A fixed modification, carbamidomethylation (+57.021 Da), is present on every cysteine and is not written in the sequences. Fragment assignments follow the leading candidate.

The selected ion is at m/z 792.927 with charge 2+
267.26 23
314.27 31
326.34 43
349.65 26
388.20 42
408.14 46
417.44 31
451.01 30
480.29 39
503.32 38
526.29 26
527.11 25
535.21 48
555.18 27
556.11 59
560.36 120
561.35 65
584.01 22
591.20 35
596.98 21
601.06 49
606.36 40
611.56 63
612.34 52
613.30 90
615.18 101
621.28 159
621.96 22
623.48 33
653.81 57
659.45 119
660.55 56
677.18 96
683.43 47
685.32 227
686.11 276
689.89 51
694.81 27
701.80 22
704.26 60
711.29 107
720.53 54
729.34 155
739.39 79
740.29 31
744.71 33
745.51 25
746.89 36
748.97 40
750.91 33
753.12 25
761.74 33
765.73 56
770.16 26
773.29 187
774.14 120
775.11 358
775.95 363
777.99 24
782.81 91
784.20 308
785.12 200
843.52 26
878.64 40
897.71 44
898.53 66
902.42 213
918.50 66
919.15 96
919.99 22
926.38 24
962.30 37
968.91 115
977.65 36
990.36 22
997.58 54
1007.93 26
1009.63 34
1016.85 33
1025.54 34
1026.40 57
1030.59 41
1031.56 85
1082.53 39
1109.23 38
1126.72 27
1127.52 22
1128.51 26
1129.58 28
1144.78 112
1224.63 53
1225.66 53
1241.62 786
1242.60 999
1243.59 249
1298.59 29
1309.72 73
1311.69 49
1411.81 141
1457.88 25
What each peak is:
- 503.32: y4
- 560.36: y5 +G
- 659.45: y6 +V
- 773.29: y7 +N
- 902.42: y8 +E
- 1030.59: y9 +K
- 1144.78: y10 +N
- 1241.62: y11 +P
- 621.28: y11++
- 685.32: y12++ +K
- 729.34: y13++ +S
- 555.18: b6
- 683.43: b7 +K
- 926.38: b9 +EN
- 1025.54: b10 +V
- 1082.53: b11 +G
- 1309.72: b13 +QV
- 1224.63: y11-NH3
- 784.20: precursor-H2O++
- 660.55: y6 M+1
- 774.14: y7 M+1
Top candidate: GASKPNKENVGQVTR, probability 0.99
Chemical formula: C65H113N23O23 | Matched intensity: 34% | Cleavages seen: 11 of 14 | Residues the ladder does not order: G1-A2, Q12-V13, T14-R15

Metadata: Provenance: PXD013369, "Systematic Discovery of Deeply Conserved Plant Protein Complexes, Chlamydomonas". Material from Chlamydomonas reinhardtii was analysed. Experimental condition: run type: fraction series; strain: UTEX 2337 (cell wall-less); material: whole cells; extract: nuclear extract (CelLytic PN kit); method: size exclusion fractionation (BioSep-SEC-s4000), Orbitrap Fusion; fraction: 14. Protease for the digest: trypsin. Fragment masses are of low resolution, good to about 0.5 m/z.